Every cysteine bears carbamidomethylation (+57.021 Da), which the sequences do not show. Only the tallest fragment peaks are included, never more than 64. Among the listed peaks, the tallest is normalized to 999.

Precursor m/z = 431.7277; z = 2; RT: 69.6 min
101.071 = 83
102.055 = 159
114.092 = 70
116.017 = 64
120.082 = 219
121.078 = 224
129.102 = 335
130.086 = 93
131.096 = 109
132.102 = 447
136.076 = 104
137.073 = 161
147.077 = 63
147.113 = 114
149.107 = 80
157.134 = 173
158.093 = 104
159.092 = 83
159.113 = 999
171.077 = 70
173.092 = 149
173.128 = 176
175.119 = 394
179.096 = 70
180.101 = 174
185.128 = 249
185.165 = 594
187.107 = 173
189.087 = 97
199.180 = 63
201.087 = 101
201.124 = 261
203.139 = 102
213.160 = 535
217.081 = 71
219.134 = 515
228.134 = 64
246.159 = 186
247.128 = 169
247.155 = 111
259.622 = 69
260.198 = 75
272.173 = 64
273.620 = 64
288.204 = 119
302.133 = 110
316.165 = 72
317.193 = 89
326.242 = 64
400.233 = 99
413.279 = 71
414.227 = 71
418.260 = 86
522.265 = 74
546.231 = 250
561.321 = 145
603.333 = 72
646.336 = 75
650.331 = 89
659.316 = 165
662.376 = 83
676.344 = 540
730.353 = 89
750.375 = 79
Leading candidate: SVDMIAAR (0.95)
Elemental formula: C35H63N11O12S
Calculated monoisotopic mass: 861.4378 Da
Precursor mass error: +3.5 ppm
Explained intensity: 27%
Organism: Physcomitrium patens
Precursor neutral mass: 861.441 Da
Fragment ions:
101.071 = 83 = n/a
102.055 = 159 = n/a
114.092 = 70 = n/a
116.017 = 64 = n/a
120.082 = 219 = n/a
121.078 = 224 = n/a
129.102 = 335 = n/a
130.086 = 93 = n/a
131.096 = 109 = n/a
132.102 = 447 = n/a
136.076 = 104 = n/a
137.073 = 161 = n/a
147.077 = 63 = n/a
147.113 = 114 = n/a
149.107 = 80 = n/a
157.134 = 173 = n/a
158.093 = 104 = y1-NH3
159.092 = 83 = n/a
159.113 = 999 = a2
171.077 = 70 = n/a
173.092 = 149 = n/a
173.128 = 176 = n/a
175.119 = 394 = y1
179.096 = 70 = n/a
180.101 = 174 = n/a
185.128 = 249 = n/a
185.165 = 594 = n/a
187.107 = 173 = b2
189.087 = 97 = n/a
199.180 = 63 = n/a
201.087 = 101 = n/a
201.124 = 261 = n/a
203.139 = 102 = n/a
213.160 = 535 = n/a
217.081 = 71 = n/a
219.134 = 515 = n/a
228.134 = 64 = n/a
246.159 = 186 = y2
247.128 = 169 = n/a
247.155 = 111 = n/a
259.622 = 69 = n/a
260.198 = 75 = n/a
272.173 = 64 = n/a
273.620 = 64 = n/a
288.204 = 119 = n/a
302.133 = 110 = b3
316.165 = 72 = n/a
317.193 = 89 = y3
326.242 = 64 = n/a
400.233 = 99 = n/a
413.279 = 71 = n/a
414.227 = 71 = n/a
418.260 = 86 = n/a
522.265 = 74 = n/a
546.231 = 250 = n/a
561.321 = 145 = y5
603.333 = 72 = n/a
646.336 = 75 = n/a
650.331 = 89 = n/a
659.316 = 165 = y6-NH3
662.376 = 83 = n/a
676.344 = 540 = y6
730.353 = 89 = n/a
750.375 = 79 = n/a

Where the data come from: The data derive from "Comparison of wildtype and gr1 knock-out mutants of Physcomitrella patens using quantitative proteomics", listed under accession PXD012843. The sample was prepared from Physcomitrium patens. Sample details: material: protonema; treatment: high light; time: 1 h; mixed genotypes: wild type background (plastid roGFP2 sensor line) and gr1 knockout. Proteins were proteolysed with trypsin. Fragmentation by HCD; spectra measured on Q Exactive.